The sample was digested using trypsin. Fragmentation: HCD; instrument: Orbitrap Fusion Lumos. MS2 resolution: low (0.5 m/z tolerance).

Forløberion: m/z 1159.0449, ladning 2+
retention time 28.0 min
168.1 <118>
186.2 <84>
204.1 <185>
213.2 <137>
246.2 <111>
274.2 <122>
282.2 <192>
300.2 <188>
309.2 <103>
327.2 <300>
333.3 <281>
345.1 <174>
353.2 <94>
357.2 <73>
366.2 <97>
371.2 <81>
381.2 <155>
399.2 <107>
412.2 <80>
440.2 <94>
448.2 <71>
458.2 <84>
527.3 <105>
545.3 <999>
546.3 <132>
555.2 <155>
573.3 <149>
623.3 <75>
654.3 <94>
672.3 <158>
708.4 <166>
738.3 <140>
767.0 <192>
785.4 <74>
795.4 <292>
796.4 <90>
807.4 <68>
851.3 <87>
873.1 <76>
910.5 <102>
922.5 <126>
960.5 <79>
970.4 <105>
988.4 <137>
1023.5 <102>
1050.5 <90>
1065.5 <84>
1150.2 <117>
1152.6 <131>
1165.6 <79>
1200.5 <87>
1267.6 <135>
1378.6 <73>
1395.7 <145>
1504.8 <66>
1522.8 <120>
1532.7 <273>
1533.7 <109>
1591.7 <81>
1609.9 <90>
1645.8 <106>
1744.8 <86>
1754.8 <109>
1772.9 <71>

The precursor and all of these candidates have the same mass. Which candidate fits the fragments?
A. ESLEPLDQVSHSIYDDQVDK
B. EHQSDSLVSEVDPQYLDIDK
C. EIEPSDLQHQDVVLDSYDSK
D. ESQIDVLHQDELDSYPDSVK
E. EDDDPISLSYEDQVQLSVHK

D, i.e. ESQIDVLHQDELDSYPDSVK.

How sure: firm
Assignments: 246.2: y2; 327.2: b3-H2O; 333.3: y3; 345.1: b3; 440.2: b4-H2O; 448.2: y4; 458.2: b4; 527.3: y5-H2O; 545.3: y5; 546.3: y5 13C; 555.2: b5-H2O; 573.3: b5; 654.3: b6-H2O; 672.3: b6; 708.4: y6; 767.0: y13++; 785.4: b7; 795.4: y7; 796.4: y7 13C; 873.1: y15++; 910.5: y8; 922.5: b8; 1023.5: y9; 1050.5: b9; 1150.2: p-H2O++; 1152.6: y10; 1165.6: b10; 1267.6: y11; 1378.6: y12-NH3; 1395.7: y12; 1504.8: b13-H2O; 1522.8: b13; 1532.7: y13; 1533.7: y13 13C; 1591.7: b14-H2O; 1609.9: b14; 1645.8: y14; 1744.8: y15; 1754.8: b15-H2O; 1772.9: b15